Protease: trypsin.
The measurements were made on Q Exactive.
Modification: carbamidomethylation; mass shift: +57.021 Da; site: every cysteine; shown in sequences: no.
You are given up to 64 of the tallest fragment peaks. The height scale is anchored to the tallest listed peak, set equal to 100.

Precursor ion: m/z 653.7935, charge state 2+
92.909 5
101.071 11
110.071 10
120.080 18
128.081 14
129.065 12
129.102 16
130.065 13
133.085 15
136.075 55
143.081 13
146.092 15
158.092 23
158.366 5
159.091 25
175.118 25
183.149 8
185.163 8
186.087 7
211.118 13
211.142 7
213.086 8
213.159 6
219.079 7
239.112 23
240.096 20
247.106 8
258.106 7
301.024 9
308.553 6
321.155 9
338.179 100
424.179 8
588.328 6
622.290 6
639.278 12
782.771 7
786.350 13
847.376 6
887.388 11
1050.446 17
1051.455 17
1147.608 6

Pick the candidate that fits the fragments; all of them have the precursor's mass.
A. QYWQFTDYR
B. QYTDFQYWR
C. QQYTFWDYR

QQYTFWDYR, choice C.

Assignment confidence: firm, 99%
Marked peaks: 101.071 a(1), 120.080 imm. F, 136.075 imm. Y, 158.092 y(1)-NH3, 159.091 imm. W, 175.118 y(1), 239.112 b(2)-H2O, 240.096 b(2)-NH3, 321.155 y(2)-NH3, 338.179 y(2), 639.278 y(4), 786.350 y(5), 887.388 y(6), 1050.446 y(7), 1051.455 y(7)+i